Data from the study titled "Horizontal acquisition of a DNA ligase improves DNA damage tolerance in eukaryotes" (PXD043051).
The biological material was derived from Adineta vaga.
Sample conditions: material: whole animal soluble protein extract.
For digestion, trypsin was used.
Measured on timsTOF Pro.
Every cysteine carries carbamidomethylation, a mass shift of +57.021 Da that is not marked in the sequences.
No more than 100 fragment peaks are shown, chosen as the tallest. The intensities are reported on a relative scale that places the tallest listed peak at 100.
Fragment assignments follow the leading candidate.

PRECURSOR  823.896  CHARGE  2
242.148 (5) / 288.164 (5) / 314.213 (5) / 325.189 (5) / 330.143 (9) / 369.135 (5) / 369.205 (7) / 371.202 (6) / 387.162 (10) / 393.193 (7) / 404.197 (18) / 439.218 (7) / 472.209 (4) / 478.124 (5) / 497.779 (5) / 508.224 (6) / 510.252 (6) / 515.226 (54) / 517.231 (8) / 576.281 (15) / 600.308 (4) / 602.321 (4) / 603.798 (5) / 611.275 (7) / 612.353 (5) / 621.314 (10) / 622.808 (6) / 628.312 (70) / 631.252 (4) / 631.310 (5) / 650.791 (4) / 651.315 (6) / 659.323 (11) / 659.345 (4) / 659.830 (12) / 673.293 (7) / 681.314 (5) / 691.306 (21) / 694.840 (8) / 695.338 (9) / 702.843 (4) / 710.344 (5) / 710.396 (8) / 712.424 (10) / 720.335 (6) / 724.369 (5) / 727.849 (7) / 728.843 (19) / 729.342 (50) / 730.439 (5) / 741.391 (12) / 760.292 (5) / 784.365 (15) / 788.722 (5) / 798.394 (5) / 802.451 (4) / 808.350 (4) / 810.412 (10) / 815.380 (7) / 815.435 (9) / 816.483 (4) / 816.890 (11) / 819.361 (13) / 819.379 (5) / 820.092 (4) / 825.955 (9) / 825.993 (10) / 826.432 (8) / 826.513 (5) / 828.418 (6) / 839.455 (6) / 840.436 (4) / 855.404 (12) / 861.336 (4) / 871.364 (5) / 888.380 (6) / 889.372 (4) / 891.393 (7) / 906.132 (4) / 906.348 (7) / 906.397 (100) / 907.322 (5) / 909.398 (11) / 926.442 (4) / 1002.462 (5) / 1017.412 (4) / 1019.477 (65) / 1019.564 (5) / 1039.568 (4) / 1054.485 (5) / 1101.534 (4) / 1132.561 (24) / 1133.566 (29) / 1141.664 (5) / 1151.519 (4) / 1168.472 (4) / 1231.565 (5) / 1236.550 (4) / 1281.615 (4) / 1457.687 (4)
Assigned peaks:
m/z 242.148: internal QL
m/z 330.143: b3
m/z 387.162: b4
m/z 439.218: y3
m/z 510.252: y8^2
m/z 515.226: b5
m/z 576.281: y4
m/z 600.308: a6
m/z 611.275: b6-17
m/z 628.312: b6
m/z 659.323: y11^2
m/z 659.830: y11^2+i
m/z 673.293: y5-18
m/z 691.306: y5
m/z 694.840: y12^2
m/z 695.338: y12^2+i
m/z 724.369: b7-17
m/z 741.391: b7
m/z 810.412: b8-18
m/z 815.380: precursor-17^2
m/z 819.361: y6
m/z 828.418: b8
m/z 888.380: y7-18
m/z 889.372: y7-17
m/z 906.397: y7
m/z 1002.462: y8-17
m/z 1019.477: y8
m/z 1054.485: b10-17
m/z 1132.561: y9
m/z 1133.566: y9+i
Proposed peptide: [-17.0265]-QFAGQLISQDHYEK [99%]
Mods: cyclisation to pyroglutamate on the N-terminus
Chemical formula: C74H107N19O24
Share of listed intensity explained: 53%
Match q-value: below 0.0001
Residues whose order the peaks leave open: Q1-F2, Y12-K14